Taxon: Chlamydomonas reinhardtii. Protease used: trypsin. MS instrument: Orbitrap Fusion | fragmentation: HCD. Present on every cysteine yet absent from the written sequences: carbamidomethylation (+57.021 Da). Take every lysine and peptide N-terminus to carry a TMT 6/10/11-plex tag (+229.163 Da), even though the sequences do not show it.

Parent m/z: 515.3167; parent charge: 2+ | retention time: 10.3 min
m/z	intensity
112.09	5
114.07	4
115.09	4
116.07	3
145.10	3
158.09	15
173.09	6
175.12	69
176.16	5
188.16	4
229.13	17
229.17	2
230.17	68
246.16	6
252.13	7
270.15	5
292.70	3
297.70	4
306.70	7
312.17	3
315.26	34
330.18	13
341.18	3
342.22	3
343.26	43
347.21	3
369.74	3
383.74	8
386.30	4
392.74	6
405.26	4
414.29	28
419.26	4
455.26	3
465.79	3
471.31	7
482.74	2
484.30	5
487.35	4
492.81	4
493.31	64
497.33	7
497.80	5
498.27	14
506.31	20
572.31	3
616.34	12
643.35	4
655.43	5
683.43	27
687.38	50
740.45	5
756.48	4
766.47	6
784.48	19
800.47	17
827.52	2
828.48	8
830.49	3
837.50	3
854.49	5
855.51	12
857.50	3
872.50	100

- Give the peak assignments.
  175.12 y1 +R, 246.16 y2 +A, 347.21 y3 +T, 616.34 y6 +TPA, 687.38 y7 +A, 343.26 b1 +I, 414.29 b2 +A, 683.43 b5 +TPA, 784.48 b6 +T, 855.51 b7 +A, 158.09 y1-NH3, 229.13 y2-NH3, 330.18 y3-NH3, 498.27 y5-NH3, 497.33 b3-H2O, 766.47 b6-H2O, 837.50 b7-H2O, 315.26 a1, 386.30 a2, 655.43 a5, 756.48 a6, 827.52 a7, 506.31 parent-H2O++, 145.10 AT-CO internal, 173.09 AT internal, 252.13 ATP-H2O internal, 270.15 ATP internal, 341.18 ATPA internal, 112.09 immonium R-NH3, 230.17 whole tag

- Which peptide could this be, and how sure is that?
  IATPATAR
Probability: 90%

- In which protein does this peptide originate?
  Uncharacterized protein (CHLRE_18g750047v5, A0A2K3CNK7), residues 3510 to 3517 (other genes whose proteins hold it: 1).

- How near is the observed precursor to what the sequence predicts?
  The calculated m/z equals 515.3163; accordingly, the error equals +0.7 ppm.

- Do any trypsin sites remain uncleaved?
  No, none.

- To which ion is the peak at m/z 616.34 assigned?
  m/z 616.34 corresponds to y6, i.e. the last 6 residues (TPATAR), charge 1+.